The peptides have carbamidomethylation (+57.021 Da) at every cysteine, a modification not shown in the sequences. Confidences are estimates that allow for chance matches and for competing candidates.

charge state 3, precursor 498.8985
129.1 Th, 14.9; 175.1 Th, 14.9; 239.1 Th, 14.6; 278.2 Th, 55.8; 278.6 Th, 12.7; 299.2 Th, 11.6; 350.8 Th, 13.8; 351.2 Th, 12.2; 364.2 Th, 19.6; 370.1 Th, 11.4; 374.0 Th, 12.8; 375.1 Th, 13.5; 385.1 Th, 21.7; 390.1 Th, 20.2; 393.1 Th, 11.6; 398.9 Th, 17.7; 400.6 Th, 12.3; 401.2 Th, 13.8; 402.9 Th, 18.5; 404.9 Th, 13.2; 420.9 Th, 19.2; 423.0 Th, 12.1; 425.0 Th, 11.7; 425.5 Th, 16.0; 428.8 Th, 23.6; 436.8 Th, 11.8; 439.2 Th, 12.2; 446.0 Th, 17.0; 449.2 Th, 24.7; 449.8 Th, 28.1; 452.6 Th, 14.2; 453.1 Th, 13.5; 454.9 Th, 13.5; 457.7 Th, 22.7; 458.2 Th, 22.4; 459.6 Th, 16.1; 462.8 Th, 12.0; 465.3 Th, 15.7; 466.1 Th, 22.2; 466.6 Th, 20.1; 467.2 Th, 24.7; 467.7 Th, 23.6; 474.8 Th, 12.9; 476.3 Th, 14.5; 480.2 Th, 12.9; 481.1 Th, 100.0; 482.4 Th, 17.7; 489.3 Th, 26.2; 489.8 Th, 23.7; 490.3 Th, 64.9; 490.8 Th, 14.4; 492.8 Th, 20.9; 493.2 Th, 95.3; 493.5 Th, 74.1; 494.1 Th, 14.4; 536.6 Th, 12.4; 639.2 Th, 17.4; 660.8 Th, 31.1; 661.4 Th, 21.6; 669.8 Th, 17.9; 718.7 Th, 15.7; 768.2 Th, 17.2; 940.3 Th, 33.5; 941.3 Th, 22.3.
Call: RHESEEGDSHRR, firm, 99%
Chemical formula: C57H91N25O23
Theoretical neutral mass: 1493.6720 Da
Bond coverage: 6 of 11
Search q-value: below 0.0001
Organism: Mus musculus
Precursor neutral mass: 1493.674 Da
Ion assignments: y1 +R at 175.1; y4++ +SHR at 278.2; y6++ +GD at 364.2; y7++ +E at 428.8; y8++ +E at 493.5; y11++ +HES at 669.8; b5 at 639.2; b6 +E at 768.2; b8 +GD at 940.3; b11++ +SHR at 660.8; a1 at 129.1; b8 isotope at 941.3

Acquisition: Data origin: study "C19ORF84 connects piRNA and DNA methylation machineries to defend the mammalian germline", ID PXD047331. Sample source (organism): Mus musculus. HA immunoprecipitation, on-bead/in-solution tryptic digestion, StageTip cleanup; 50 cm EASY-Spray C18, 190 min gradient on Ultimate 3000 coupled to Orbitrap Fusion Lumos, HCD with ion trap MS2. Protease for the digest: trypsin. Fragmentation was carried out by HCD, with Orbitrap Fusion Lumos as the instrument. MS2 resolution: low (0.5 m/z tolerance).